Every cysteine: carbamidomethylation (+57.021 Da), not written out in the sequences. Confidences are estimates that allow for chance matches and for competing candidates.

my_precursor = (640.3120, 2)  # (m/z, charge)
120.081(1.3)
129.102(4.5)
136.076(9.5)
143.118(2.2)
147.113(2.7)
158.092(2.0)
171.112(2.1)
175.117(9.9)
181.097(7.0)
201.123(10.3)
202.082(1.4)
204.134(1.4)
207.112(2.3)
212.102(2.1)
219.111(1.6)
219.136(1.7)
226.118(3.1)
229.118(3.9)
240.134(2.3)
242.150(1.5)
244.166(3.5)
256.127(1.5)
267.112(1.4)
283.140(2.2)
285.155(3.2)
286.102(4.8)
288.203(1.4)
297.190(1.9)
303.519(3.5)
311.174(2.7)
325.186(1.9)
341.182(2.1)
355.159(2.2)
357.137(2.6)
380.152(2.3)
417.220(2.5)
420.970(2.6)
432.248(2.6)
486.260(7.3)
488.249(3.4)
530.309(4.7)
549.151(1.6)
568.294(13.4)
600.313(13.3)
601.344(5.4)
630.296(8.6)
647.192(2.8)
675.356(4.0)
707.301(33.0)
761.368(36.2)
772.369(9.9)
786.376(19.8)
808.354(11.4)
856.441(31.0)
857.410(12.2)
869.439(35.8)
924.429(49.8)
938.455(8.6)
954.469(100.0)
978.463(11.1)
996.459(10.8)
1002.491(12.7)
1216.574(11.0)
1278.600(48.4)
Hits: {"GLNAYCAIQNR": "high, 99%"}
Mods: only the fixed ones | Elemental formula: C53H86N18O17S | Mass error: -3.5 ppm
Assigned peaks: 136.076: imm. Y | 143.118: a_2+ | 158.092: y_1-NH3+ | 171.112: b_2+ | 175.117: y_1+ | 285.155: b_3+ | 417.220: y_3+ | 530.309: y_4+ | 601.344: y_5+ | 761.368: y_6+ | 924.429: y_7+ | 978.463: y_8-NH3+

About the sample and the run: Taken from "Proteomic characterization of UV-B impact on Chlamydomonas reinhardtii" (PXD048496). The analysed material came from Chlamydomonas reinhardtii. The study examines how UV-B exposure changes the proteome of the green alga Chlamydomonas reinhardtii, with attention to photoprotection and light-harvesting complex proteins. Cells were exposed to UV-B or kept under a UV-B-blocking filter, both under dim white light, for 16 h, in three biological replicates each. Sample conditions: material: cells, membrane-enriched pellet; treatment: control (UV-B blocked); time: 16 h; medium: High Salt Medium. Cleavage enzyme: trypsin. For these measurements the instrument was Q Exactive HF.